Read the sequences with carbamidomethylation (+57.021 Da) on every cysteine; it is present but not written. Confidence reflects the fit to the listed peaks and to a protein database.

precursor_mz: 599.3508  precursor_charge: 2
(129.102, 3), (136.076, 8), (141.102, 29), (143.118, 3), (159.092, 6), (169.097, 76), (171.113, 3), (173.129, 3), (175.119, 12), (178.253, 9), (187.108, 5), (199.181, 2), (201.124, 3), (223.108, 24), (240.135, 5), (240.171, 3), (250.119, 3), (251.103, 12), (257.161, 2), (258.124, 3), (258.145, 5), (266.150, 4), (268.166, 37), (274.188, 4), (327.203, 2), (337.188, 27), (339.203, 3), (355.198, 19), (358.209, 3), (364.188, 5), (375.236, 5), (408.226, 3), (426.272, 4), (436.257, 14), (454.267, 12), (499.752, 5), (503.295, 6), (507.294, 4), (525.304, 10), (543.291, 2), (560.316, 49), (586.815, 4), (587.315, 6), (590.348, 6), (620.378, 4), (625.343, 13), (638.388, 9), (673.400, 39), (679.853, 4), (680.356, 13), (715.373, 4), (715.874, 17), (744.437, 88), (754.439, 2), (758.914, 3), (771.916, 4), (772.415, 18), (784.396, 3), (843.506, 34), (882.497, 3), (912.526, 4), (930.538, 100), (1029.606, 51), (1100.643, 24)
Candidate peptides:
1. PAVSVALGQTVR, probability 99%
Mods: none
Chemical formula: C52H92N16O16
Precursor mass error: -0.6 ppm
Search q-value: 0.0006
Protein's organism: Homo sapiens
Peptide ends: one end was not made by the enzyme
Peaks accounted for:
(129.102, 3) none, (136.076, 8) none, (141.102, 29) a2, (143.118, 3) int. AV-CO, (159.092, 6) none, (169.097, 76) b2, (171.113, 3) int. AV, (173.129, 3) int. TV-CO, (175.119, 12) y1, (178.253, 9) none, (187.108, 5) int. VS, (199.181, 2) none, (201.124, 3) int. TV, (223.108, 24) none, (240.135, 5) int. AVS-H2O, (240.171, 3) a3, (250.119, 3) none, (251.103, 12) none, (257.161, 2) y2-NH3, (258.124, 3) none, (258.145, 5) int. AVS, (266.150, 4) none, (268.166, 37) b3, (274.188, 4) y2, (327.203, 2) a4, (337.188, 27) b4-H2O, (339.203, 3) none, (355.198, 19) b4, (358.209, 3) y3-NH3, (364.188, 5) none, (375.236, 5) y3, (408.226, 3) none, (426.272, 4) a5, (436.257, 14) b5-H2O, (454.267, 12) b5, (499.752, 5) none, (503.295, 6) y4, (507.294, 4) b6-H2O, (525.304, 10) b6, (543.291, 2) y5-NH3, (560.316, 49) y5, (586.815, 4) none, (587.315, 6) none, (590.348, 6) prec-H2O^2, (620.378, 4) b7-H2O, (625.343, 13) none, (638.388, 9) b7, (673.400, 39) y6, (679.853, 4) none, (680.356, 13) none, (715.373, 4) none, (715.874, 17) none, (744.437, 88) y7, (754.439, 2) none, (758.914, 3) none, (771.916, 4) none, (772.415, 18) none, (784.396, 3) none, (843.506, 34) y8, (882.497, 3) none, (912.526, 4) y9-H2O, (930.538, 100) y9, (1029.606, 51) y10, (1100.643, 24) y11

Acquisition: This sample is of Homo sapiens origin. Experimental condition: material: blood plasma IgG; clinical group: healthy control. Proteolysis was carried out with trypsin. The fragmentation method was HCD, and the measurements were made on Orbitrap Fusion Lumos.